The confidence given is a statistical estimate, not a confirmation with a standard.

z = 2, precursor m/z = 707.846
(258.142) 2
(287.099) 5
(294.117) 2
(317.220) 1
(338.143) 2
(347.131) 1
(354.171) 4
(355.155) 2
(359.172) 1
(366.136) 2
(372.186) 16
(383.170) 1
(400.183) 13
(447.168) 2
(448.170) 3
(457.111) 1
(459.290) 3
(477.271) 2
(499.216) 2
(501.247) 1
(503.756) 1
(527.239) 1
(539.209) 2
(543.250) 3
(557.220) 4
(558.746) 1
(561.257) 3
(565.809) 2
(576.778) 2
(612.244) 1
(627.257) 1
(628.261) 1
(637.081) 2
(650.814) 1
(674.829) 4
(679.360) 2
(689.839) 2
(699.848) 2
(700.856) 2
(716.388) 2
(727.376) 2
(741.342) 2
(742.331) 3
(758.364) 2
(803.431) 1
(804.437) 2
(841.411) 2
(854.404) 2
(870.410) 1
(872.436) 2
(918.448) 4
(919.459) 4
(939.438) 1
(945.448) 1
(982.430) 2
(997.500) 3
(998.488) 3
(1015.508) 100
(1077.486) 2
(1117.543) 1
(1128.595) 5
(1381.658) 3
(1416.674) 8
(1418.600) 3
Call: GGGDLPN[Deamidated]SQEALQK
Est. probability: 98%
Modified residues: deamidation on N7
Molecular formula: C58H95N17O24
Calculated monoisotopic mass: 1413.6736 Da
Explained intensity: 63%
Bond coverage: 7 of 13
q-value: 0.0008
Protein match: Putative hydrolase DDAH2 (DDAH2, O95865)
Annotation: y4 = 459.29 | y6 = 716.39 | y7 = 803.43 | y8 = 918.45 | y9 = 1015.51 | y10 = 1128.60 | y12++ = 650.81 | b4 = 287.10 | b5 = 400.18 | y2-NH3 = 258.14 | y9-H2O = 997.50 | y9-NH3 = 998.49 | a5 = 372.19 | internal PN[Deamidated]SQE = 557.22 | internal PN[Deamidated]SQEA = 628.26 | y8 M+1 = 919.46

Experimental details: Origin (species): Homo sapiens. For digestion, trypsin was used. Tandem mass spectra were obtained on timsTOF Pro. Note that fragments of known charge are reported as if singly charged.